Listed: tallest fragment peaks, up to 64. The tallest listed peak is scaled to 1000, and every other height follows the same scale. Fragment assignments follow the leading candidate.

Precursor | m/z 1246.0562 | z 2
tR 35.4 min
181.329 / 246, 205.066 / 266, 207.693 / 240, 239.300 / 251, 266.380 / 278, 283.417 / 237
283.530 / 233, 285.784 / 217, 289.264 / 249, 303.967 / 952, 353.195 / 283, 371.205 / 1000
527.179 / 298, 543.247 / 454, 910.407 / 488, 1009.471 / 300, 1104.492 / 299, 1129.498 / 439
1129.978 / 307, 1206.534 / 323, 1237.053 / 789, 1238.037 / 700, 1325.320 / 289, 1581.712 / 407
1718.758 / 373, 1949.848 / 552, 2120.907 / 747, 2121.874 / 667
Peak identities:
- 371.205: y3
- 1237.053: prec-H2O^2+
- 2120.907: b18
- 910.407: y8
- 543.247: y5
- 1129.498: b19^2+
- 1581.712: b13
- 1718.758: b14
- 1206.534: b10
- 1009.471: y9
- 353.195: y3-H2O
Rank 1: AYEEIADEERFEVHTEGDHSK
Match confidence: 90%
Next best: none
Explained intensity: 47%
Protein's organism: Mus musculus
Order not shown by the fragments: A1-R10, F11-E12, T15-E16, G17-D18, S20-K21

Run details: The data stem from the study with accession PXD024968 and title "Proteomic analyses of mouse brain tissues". The material is from Mus musculus. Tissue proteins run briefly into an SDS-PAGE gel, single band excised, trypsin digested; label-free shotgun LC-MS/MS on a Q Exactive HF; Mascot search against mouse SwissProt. Proteolysis was carried out with trypsin. Instrument = Q Exactive HF; fragmentation = HCD.